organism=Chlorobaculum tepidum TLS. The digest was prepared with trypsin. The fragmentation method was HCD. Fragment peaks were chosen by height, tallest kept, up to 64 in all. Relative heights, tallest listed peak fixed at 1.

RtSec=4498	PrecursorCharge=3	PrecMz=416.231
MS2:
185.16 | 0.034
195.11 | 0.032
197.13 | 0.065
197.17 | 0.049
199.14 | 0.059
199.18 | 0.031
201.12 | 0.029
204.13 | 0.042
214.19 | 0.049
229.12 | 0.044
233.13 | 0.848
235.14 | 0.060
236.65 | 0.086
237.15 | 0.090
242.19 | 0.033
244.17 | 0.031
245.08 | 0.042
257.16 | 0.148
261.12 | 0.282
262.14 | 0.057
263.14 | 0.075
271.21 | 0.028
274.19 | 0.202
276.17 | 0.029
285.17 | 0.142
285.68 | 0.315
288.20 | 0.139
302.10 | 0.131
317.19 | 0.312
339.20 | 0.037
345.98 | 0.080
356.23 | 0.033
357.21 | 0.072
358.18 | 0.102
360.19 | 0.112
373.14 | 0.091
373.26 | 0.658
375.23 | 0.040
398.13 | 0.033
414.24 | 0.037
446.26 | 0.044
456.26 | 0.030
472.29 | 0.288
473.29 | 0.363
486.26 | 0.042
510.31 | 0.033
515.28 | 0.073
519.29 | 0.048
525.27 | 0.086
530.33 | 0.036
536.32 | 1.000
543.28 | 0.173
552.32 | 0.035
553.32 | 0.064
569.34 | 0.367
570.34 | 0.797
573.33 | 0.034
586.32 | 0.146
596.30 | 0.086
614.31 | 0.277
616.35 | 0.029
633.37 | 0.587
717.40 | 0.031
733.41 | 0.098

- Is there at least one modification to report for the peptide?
  Modifications to report: none.

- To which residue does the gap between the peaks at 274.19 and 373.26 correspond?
  The gap is 99.07, which matches valine (V), residue mass 99.07.

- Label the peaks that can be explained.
  y2 +VR	274.19
y3 +V	373.26
y4 +Y	536.32
y5 +P	633.37
y5^2+	317.19
b2 +KL	242.19
b3 +D	357.21
b4 +E	486.26
b5 +G	543.28
b6 +A	614.31
y2-NH3	257.16
y3-NH3	356.23
y4-NH3	519.29
y5-NH3	616.35
b3-H2O	339.20
b5-H2O	525.27
b5-H2O^2+	263.14
b6-H2O	596.30
a2	214.19
a5	515.28
a6	586.32
internal-VV	199.14
internal-LD-CO	201.12
internal-LD	229.12
internal-PY-CO	233.13
internal-DE	245.08
internal-PY	261.12
internal-DEG	302.10
internal-PYV	360.19
internal-DEGA	373.14

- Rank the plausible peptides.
  KLDEGAPYVVR, 0.99

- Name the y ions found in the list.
  y2, y3, y4 and y5.

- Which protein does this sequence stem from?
  Glutamate--tRNA ligase (gltX, Q9F724), residues 153 to 163.

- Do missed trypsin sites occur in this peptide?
  It contains 1, located after K1.

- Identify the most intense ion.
  The peak at m/z 536.32 comes from y4, that is, the last 4 residues (YVVR), charge 1+.